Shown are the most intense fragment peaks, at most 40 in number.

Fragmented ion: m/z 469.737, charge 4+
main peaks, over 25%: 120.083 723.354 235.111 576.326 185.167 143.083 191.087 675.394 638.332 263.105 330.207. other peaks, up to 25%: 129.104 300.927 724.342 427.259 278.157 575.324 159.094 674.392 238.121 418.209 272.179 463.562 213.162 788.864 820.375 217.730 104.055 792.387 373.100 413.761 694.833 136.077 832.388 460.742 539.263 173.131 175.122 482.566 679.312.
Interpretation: VLSMGPEDVKHFEEMK
Certainty: 90%
Alternatives: nothing close
Theoretical neutral mass: 1874.8907 Da | Intensity explained: 38% | Cleavages seen: 6 of 15 | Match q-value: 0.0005 | Neutral mass: 1874.919 Da
Annotated peaks:
immonium M	104.06
immonium F	120.08
y_1-H2O	129.10
a_2	185.17
b_2	213.16
y_2	278.16
y_11+++	463.56
y_12+++	482.57
y_11++	694.83
y_12++	723.35
y_13++	788.86
y_6	820.38
y_14++	832.39

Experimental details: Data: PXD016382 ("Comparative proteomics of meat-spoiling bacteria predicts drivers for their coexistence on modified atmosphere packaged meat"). Recorded for this sample: material: bacterial cells; medium: meat simulation medium; time: exponential growth phase. Enzyme used for proteolysis: trypsin. Acquisition: HCD on Q Exactive HF-X.